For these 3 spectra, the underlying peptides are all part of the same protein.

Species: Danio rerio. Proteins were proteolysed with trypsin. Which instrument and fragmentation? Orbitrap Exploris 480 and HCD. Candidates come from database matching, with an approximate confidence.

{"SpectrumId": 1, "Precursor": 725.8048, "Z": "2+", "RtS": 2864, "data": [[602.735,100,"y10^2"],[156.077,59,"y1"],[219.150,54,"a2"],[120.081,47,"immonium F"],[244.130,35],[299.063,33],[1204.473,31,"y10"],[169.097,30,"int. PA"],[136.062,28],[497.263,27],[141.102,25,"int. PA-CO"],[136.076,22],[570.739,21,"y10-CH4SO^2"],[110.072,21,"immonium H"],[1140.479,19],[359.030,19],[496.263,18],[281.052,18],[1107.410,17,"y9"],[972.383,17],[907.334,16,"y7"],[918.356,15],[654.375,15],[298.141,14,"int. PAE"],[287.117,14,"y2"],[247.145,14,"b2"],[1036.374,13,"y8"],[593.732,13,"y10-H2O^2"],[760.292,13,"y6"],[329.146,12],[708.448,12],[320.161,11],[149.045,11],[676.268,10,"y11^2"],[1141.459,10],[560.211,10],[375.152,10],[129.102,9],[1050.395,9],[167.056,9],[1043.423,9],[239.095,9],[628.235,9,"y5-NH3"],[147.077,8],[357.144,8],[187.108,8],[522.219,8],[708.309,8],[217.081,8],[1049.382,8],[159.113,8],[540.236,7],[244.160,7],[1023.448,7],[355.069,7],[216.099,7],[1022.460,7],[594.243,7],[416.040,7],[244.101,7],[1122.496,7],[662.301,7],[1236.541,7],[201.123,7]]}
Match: VFPAEM(+15.99)DQTEMH
Certainty: confident, 99%
Runners-up: none

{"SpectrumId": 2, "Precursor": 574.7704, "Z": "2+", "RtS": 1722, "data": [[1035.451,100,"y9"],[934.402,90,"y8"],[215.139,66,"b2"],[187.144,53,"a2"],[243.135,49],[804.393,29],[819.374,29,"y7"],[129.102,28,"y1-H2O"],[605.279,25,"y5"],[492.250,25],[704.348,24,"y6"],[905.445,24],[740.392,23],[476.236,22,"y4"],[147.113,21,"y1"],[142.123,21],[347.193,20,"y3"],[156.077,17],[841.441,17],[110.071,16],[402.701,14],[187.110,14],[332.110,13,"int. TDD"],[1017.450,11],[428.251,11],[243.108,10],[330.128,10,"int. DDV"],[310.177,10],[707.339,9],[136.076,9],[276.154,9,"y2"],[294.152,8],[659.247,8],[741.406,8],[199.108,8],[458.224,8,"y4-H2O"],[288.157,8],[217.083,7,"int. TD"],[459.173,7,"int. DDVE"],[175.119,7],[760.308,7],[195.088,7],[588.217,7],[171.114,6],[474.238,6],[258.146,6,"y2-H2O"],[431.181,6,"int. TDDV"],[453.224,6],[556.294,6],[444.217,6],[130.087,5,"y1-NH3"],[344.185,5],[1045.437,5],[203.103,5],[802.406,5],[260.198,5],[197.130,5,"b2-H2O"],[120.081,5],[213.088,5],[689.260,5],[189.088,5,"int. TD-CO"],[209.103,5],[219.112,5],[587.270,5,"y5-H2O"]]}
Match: ITDDVEEAEK
Certainty: confident, 99%
Runners-up: none

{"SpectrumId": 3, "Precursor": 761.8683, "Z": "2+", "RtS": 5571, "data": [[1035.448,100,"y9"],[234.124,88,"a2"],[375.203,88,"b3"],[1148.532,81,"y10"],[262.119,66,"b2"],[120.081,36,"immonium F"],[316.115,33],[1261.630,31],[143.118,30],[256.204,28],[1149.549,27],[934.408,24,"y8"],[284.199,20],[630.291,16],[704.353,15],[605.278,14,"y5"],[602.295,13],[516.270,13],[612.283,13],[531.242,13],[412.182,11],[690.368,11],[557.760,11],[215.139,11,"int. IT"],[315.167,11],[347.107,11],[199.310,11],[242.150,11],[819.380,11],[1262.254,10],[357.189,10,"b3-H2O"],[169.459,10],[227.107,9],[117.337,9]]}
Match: NFLITDDVEEAEK
Certainty: confident, 99%
Runners-up: none

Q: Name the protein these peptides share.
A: Calreticulin (calr3a, Q6PE26).

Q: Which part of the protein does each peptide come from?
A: VFPAEMDQTEMH (112-123), NFLITDDVEEAEK (329-341), ITDDVEEAEK (332-341).

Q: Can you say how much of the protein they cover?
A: Out of 418 residues, 25; that is 6%.